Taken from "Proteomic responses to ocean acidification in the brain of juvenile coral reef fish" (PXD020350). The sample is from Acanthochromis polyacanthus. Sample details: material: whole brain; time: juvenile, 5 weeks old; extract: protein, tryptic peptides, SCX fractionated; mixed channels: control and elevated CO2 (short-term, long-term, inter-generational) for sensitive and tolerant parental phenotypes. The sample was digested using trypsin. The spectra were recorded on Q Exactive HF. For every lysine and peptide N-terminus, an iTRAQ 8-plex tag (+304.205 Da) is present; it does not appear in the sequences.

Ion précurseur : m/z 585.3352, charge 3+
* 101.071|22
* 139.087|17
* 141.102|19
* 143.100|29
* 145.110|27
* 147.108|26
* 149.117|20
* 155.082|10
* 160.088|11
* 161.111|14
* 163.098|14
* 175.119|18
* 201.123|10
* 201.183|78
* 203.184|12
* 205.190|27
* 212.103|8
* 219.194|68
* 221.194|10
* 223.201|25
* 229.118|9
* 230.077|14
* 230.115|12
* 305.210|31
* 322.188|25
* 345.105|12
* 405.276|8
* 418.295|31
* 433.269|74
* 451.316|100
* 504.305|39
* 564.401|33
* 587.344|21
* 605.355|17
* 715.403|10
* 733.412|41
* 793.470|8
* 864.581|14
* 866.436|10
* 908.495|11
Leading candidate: QATQIDNDLK
Match confidence: 99%
PTMs: only the fixed ones
Precursor mass error: +0.4 ppm
Backbone bonds with an ion: 8 of 9
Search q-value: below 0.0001
Protein's organism: Acanthochromis polyacanthus
Neutral mass: 1752.984 Da
Peak identities:
y1 451.316
b1 433.269
b4 733.412
b2 504.305
y2 564.401
intact tag 305.210
Q immonium 101.071
b3-H2O 587.344
b3 605.355
internal-DND 345.105
y5 908.495
b4-H2O 715.403
y4 793.470
a1 405.276